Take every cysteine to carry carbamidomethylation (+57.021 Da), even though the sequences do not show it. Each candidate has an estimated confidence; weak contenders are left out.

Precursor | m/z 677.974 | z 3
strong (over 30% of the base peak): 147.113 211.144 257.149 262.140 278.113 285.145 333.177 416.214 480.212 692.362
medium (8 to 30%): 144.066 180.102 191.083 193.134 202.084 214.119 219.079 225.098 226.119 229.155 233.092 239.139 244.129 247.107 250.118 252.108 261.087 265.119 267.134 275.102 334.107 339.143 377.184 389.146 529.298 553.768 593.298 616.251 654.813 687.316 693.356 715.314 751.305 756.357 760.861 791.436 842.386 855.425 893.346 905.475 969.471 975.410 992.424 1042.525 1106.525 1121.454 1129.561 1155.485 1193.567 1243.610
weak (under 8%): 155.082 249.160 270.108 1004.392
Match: (ac)-LEYNYNSHNVYIM(ox)ADK
Estimated confidence: 85%
Alternatives: other 15%
Explained intensity: 53%
Backbone bonds with an ion: 11 of 15
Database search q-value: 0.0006
Protein: Green fluorescent protein (GFP, P42212)
Location: 141-156
Marked peaks:
257.149 a2
285.145 b2
416.214 y4-CH4SO
262.140 y2
333.177 y3
480.212 y4
147.113 y1
692.362 y6-CH4SO
905.475 y8-CH4SO
529.298 y5-CH4SO
756.357 y6
969.471 y8
267.134 b2-H2O
1042.525 y9-CH4SO
593.298 y5
1243.610 y11-CH4SO
1129.561 y10-CH4SO
244.129 y2-H2O
339.143 internal NSH
377.184 internal NVY
1106.525 y9
553.768 y9^2
855.425 y7
334.107 internal M(ox)AD
1193.567 y10

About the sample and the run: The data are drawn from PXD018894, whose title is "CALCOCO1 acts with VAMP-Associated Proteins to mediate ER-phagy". In terms of species, the sample is from Homo sapiens. The sample: strain: Flp-In T-REx HEK293; material: cell lysate; genotype: stable expression of EGFP-CALCOCO1; treatment: bait: EGFP-CALCOCO1; extract: GFP immunoprecipitate. Proteolysis was carried out with trypsin. The instrument in this experiment was Q Exactive; ions were fragmented by HCD.